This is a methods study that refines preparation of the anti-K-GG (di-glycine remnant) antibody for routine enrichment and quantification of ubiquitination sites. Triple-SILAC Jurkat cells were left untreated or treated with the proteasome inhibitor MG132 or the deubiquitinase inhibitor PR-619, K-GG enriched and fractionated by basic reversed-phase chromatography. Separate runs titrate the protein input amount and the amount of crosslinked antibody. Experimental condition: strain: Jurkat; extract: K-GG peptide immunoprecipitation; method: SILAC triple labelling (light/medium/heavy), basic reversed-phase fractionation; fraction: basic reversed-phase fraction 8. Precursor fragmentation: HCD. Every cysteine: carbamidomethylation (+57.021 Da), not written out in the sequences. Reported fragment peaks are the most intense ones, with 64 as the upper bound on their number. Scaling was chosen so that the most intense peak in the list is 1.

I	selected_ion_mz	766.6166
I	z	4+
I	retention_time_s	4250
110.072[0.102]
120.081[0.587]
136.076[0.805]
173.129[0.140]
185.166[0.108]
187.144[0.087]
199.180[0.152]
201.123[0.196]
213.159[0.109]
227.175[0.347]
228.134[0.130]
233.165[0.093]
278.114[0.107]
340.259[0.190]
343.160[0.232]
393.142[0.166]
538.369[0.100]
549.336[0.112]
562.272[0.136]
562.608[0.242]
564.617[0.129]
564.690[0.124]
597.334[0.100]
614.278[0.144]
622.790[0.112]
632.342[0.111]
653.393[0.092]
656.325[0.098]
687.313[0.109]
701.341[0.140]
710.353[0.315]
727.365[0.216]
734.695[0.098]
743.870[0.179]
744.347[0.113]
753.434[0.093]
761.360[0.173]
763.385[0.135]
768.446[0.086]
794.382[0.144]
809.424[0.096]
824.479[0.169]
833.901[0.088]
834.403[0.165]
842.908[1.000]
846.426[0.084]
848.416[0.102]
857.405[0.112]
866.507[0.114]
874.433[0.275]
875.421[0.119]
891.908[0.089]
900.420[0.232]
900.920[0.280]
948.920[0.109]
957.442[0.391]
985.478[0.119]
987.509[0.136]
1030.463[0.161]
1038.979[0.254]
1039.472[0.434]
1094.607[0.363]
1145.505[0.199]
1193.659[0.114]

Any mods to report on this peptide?
No reportable modification.

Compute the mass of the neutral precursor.
Neutral mass: 3062.437 Da; formula: (m/z − 1.00728) × 4.

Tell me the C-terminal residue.
Asparagine [N].

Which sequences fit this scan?
#1 INDLEAAFIYNDPTLEVCHSESKQRN	99%

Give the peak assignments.
| m/z | ion |
|---|---|
| 632.34 | y5 |
| 848.42 | y7 |
| 985.48 | y8 |
| 1145.51 | y9 |
| 622.79 | y10^2 |
| 687.31 | y11^2 |
| 794.38 | y13^2 |
| 842.91 | y14^2 |
| 562.27 | y14^3 |
| 900.42 | y15^2 |
| 957.44 | y16^2 |
| 1038.98 | y17^2 |
| 228.13 | b2 |
| 343.16 | b3 |
| 656.33 | b6 |
| 727.37 | b7 |
| 874.43 | b8 |
| 987.51 | b9 |
| 614.28 | y10-17^2 |
| 833.90 | y14-18^2 |
| 834.40 | y14-17^2 |
| 891.91 | y15-17^2 |
| 948.92 | y16-17^2 |
| 1030.46 | y17-17^2 |
| 857.41 | b8-17 |
| 278.11 | internal YN |
| 393.14 | internal YND |
| 110.07 | H immonium |
| 120.08 | F immonium |
| 136.08 | Y immonium |
| 562.61 | y14^3+i |
| 900.92 | y15^2+i |

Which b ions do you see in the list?
b2, b3, b6, b7, b8 and b9.